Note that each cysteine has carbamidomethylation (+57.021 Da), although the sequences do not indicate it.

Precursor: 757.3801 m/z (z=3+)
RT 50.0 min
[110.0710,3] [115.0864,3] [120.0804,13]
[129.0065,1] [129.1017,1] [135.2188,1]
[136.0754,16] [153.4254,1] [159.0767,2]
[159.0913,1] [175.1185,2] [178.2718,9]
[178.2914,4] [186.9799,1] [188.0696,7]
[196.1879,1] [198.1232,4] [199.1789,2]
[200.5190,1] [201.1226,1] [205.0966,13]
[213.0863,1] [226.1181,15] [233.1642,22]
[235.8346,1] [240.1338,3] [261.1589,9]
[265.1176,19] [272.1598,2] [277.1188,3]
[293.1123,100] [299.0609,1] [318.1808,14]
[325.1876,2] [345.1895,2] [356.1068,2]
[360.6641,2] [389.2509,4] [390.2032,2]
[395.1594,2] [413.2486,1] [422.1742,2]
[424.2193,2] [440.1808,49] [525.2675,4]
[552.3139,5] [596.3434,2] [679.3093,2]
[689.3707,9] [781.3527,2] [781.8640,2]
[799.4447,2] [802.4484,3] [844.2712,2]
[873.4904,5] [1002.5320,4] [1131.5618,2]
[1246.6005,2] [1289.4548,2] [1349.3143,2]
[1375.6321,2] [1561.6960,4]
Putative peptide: PQVSALLGEEDEEALHYLTR
Confidence in the match: high, 99%
Alternatives: n/a
Modified residues: none
Formula: C99H156N26O35
Calculated mass: 2269.1226 Da
Mass error: -1.8 ppm
Intensity explained: 23%
Bonds covered: 14 of 19
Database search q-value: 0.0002
Peptide ends: one end was not made by the enzyme
Order not shown by the fragments: P1-Q2, S4-L6, G8-E9, L18-T19
Fragment annotation: 136.0754 = imm(Y), 226.1181 = b2+, 689.3707 = y5+, 552.3139 = y4+, 873.4904 = y7+, 198.1232 = a2+, 1002.5320 = y8+, 389.2509 = y3+, 1561.6960 = y13+, 802.4484 = y6+, 110.0710 = imm(H), 1131.5618 = y9+, 325.1876 = b3+, 175.1185 = y1+, 272.1598 = int. SAL, 1375.6321 = y11+, 345.1895 = y5++, 781.3527 = y13++, 1246.6005 = y10+, 596.3434 = b6+, 679.3093 = y11-H2O++

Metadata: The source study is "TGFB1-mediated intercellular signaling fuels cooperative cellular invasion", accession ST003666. Species: Homo sapiens. Conditions of this sample: material: conditioned medium; strain: leader subpopulation. Proteins were digested with trypsin. Measured on Thermo Orbitrap Fusion Lumos Tribrid (HCD).